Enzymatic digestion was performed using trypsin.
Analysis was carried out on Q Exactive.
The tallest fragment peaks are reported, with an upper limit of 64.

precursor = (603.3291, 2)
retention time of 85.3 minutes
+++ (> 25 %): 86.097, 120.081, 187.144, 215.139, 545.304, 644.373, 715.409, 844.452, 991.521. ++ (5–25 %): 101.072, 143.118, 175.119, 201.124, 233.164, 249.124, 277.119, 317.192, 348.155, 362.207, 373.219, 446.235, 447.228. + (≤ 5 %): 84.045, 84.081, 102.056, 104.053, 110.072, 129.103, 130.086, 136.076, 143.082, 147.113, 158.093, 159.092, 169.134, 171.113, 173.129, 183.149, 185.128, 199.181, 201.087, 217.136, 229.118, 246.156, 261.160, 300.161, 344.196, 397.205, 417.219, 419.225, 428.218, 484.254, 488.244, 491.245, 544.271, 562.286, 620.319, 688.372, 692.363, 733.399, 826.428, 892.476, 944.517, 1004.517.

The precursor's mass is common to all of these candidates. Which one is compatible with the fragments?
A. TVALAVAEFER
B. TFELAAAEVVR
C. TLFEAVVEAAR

Answer: C, TLFEAVVEAAR. b and y ions matched to peaks: 2 for A, 6 for B and 13 for C.

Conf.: very high
Peak assignments: 84.045 immonium E-18, 86.097 immonium L/I, 102.056 immonium E, 120.081 immonium F, 143.082 int. AA, 143.118 int. AV-28, 158.093 y(1)-17, 171.113 int. AV, 175.119 y(1), 187.144 a(2), 201.087 int. EA, 201.124 int. VE-28, 215.139 b(2), 229.118 int. VE, 233.164 int. LF-28, 246.156 y(2), 249.124 int. FE-28, 261.160 int. LF, 277.119 int. FE, 317.192 y(3), 344.196 b(3)-18, 348.155 int. FEA, 362.207 b(3), 446.235 y(4), 491.245 b(4), 544.271 b(5)-18, 545.304 y(5), 562.286 b(5), 644.373 y(6), 715.409 y(7), 844.452 y(8), 991.521 y(9)